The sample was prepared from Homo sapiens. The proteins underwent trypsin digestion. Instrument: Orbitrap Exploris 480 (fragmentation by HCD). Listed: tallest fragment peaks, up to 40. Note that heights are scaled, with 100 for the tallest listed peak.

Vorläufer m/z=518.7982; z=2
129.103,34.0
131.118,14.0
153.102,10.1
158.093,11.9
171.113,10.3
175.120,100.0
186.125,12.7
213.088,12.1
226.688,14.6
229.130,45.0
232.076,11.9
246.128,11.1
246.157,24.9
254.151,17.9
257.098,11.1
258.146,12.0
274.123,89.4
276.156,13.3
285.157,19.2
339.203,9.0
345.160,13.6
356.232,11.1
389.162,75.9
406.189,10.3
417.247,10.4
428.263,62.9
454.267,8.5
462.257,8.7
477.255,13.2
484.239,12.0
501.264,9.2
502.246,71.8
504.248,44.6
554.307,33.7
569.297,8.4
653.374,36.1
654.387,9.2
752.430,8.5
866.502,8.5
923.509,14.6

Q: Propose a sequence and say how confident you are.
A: LGNVVHIER
Certainty: firm, 99%

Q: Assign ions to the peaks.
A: 153.102 (b2-H2O+); 158.093 (y1-NH3+); 171.113 (b2+); 175.120 (y1+); 285.157 (b3+); 417.247 (y3+); 462.257 (y8++); 554.307 (y4+); 653.374 (y5+); 923.509 (y8+)